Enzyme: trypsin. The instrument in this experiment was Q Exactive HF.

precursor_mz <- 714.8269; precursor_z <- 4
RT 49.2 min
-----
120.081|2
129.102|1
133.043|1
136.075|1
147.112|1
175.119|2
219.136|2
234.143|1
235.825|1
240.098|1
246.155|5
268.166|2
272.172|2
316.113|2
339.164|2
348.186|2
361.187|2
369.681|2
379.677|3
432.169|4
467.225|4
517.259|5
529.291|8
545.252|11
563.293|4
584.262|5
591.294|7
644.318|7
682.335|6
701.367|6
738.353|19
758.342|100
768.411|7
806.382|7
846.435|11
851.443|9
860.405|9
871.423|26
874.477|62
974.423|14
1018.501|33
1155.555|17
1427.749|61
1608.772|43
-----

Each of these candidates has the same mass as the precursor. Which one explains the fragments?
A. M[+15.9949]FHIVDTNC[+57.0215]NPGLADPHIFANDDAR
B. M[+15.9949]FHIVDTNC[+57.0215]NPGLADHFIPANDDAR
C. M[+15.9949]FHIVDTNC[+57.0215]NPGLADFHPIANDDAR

M[+15.9949]FHIVDTNC[+57.0215]NPGLADHFIPANDDAR, labeled B. Ion matches (b and y): 11 for A, 14 for B and 12 for C.

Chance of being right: 99%
What each peak is:
120.081 → Imm-F
133.043 → Imm-C(cam)
175.119 → y1+
246.155 → y2+
268.166 → int. PGL
361.187 → y3+
379.677 → y7++
432.169 → b3+
517.259 → a4+
545.252 → b4+
644.318 → b5+
758.342 → y7+
860.405 → b7+
871.423 → y8+
974.423 → b8+
1018.501 → y9+
1155.555 → y10+
1608.772 → y15+